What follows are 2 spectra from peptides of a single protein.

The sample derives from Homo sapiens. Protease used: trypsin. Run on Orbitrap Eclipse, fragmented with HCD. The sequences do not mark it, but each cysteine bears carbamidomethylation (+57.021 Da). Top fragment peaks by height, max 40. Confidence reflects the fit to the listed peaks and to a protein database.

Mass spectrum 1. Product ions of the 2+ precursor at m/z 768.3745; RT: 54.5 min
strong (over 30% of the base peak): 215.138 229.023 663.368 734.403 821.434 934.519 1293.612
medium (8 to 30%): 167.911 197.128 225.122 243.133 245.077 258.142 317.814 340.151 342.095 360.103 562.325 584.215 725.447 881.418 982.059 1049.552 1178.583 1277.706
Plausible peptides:
1) ELDEDISATSSIQK (prob. 0.99)
Identified fragments:
215.14,a2
225.12,b2-H2O
243.13,b2
245.08,internal DE
258.14,y2-NH3
340.15,b3-H2O
342.10,internal DED-H2O
360.10,internal DED
562.33,y5
584.22,b5-H2O
663.37,y6
734.40,y7
821.43,y8
934.52,y9
1049.55,y10
1178.58,y11
1293.61,y12

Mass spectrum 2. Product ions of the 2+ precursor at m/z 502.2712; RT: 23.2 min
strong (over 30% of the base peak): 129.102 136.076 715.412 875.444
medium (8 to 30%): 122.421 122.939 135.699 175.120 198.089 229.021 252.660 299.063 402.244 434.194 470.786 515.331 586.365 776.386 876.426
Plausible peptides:
1) KCEALAVGR (prob. 0.99)
Identified fragments:
175.12,y1
402.24,y4
515.33,y5
586.37,y6
715.41,y7
875.44,y8

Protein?
Ankyrin-2 (ANK2, Q01484).